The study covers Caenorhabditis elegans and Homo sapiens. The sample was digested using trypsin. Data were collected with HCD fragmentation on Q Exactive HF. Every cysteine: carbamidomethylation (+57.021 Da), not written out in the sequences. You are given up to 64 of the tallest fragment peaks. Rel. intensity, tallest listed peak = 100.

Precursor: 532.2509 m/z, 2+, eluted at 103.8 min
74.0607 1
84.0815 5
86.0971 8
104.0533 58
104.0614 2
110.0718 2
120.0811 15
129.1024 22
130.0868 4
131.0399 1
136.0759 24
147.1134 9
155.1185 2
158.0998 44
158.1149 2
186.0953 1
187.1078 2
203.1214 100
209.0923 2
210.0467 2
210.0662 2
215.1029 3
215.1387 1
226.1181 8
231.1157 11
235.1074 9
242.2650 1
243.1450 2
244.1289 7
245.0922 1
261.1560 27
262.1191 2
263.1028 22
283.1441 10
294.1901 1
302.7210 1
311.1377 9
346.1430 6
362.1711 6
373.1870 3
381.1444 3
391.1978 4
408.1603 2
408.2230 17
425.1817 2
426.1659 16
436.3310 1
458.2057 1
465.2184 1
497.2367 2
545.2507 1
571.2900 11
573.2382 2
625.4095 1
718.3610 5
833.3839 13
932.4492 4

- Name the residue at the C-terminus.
  Lysine (K).

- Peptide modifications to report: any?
  No, none.

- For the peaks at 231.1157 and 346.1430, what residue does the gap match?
  The gap equals 115.0273 and corresponds to aspartate (D), which has a residue mass of 115.0269.

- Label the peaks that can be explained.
  84.0815 → immonium K-NH3
104.0533 → immonium M
120.0811 → immonium F
129.1024 → y1-H2O
130.0868 → y1-NH3
136.0759 → immonium Y
147.1134 → y1
187.1078 → internal VD-CO
203.1214 → a2
215.1029 → internal VD
231.1157 → b2
235.1074 → internal DF-CO
243.1450 → y2-H2O
244.1289 → y2-NH3
261.1560 → y2
262.1191 → internal FN
263.1028 → internal DF
283.1441 → internal FY-CO
311.1377 → internal FY
346.1430 → b3
362.1711 → internal VDF
391.1978 → y3-NH3
408.2230 → y3
425.1817 → internal YFN
426.1659 → internal DFY
458.2057 → internal FYF
571.2900 → y4
573.2382 → internal DFYF
718.3610 → y5
833.3839 → y6
932.4492 → y7

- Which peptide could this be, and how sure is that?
  1. MVDFYFNK	99%

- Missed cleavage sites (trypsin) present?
  None were missed.

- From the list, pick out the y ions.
  y1, y2, y3, y4, y5, y6 and y7.

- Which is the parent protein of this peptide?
  Glutamate dehydrogenase (gdh-1, Q23621, Caenorhabditis elegans), residues 46 to 53.